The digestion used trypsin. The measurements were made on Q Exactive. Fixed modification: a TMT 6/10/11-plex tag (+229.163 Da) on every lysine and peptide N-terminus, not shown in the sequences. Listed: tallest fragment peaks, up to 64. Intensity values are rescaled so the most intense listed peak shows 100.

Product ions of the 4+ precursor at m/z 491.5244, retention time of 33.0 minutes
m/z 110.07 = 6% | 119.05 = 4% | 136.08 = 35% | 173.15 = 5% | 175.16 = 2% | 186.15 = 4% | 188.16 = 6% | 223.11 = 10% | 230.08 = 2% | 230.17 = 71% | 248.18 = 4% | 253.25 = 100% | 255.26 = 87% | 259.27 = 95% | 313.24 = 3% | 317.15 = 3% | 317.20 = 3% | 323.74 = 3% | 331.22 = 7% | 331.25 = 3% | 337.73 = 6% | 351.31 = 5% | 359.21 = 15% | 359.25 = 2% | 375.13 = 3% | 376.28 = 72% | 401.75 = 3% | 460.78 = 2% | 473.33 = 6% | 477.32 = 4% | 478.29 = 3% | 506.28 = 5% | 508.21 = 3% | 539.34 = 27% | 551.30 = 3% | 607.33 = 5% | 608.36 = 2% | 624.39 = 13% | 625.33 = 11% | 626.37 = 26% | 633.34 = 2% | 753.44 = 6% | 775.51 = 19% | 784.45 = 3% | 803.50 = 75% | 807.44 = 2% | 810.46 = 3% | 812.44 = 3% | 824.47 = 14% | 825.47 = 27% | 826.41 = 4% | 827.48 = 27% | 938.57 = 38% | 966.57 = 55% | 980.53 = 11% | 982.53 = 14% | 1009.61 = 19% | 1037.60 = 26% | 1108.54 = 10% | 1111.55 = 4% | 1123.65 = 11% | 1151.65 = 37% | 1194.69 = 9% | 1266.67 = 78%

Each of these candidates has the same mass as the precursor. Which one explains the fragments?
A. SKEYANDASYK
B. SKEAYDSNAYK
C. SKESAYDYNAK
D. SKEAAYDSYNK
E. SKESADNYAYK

Option A.

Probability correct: 99%
Ions assigned: {"136.08": "immonium Y", "230.08": "internal ND", "230.17": "cleaved tag", "317.20": "b1", "337.73": "b2(2+)", "359.25": "y1-NH3", "376.28": "y1", "539.34": "y2", "608.36": "y3-H2O", "625.33": "b7-NH3(2+)", "626.37": "y3", "775.51": "a3", "803.50": "b3", "938.57": "a4", "966.57": "b4", "1009.61": "a5", "1037.60": "b5", "1123.65": "a6", "1151.65": "b6", "1266.67": "b7"}